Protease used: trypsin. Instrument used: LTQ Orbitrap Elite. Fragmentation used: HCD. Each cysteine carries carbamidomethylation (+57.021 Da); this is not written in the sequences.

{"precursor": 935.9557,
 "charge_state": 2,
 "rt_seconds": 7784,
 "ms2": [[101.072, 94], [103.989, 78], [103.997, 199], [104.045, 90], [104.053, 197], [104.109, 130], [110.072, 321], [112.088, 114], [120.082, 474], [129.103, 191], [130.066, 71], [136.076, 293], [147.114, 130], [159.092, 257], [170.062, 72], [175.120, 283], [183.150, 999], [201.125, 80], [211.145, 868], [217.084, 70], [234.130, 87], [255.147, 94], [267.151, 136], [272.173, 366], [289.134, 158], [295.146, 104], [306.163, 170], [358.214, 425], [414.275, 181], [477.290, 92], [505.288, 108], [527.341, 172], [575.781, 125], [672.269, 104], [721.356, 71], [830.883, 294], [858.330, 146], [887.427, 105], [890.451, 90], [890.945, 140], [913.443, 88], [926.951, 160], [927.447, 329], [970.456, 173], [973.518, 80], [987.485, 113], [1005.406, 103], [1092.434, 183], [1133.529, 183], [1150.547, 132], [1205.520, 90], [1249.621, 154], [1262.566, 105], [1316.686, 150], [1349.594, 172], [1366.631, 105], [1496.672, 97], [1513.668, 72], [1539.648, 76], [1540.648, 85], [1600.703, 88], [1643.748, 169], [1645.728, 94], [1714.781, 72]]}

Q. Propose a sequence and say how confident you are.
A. PIFFSEYGCNEVRPR
How sure: confident

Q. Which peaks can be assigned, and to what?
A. 183.150 (a2) | 211.145 (b2) | 120.082 (F immonium) | 358.214 (b3) | 272.173 (y2) | 927.447 (prec-NH3(2+)) | 830.883 (y13(2+)) | 136.076 (Y immonium) | 175.120 (y1) | 1133.529 (y9-NH3) | 970.456 (y8-NH3) | 527.341 (y4) | 1349.594 (y11-NH3) | 1643.748 (y13-NH3) | 926.951 (prec-H2O(2+)) | 267.151 (FF-CO internal) | 1150.547 (y9) | 575.781 (y9(2+)) | 112.088 (R-NH3 immonium) | 987.485 (y8) | 505.288 (b4) | 1262.566 (y10-NH3) | 887.427 (y14(2+)) | 1366.631 (y11) | 295.146 (FF internal) | 1496.672 (y12-NH3) | 255.147 (y2-NH3) | 477.290 (a4) | 913.443 (y7-NH3) | 1513.668 (y12) | 721.356 (b6) | 217.084 (SE internal)

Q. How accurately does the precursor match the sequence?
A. By calculation the m/z is 935.9489, which means an error of +7.3 ppm.

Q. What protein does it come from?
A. pH-responsive protein 2 (PHR2, O13318), residues 255 to 269.

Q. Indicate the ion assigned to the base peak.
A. The peak at m/z 183.150 is the ion a2, which here means the first 2 residues (PI), charge 1+, minus CO.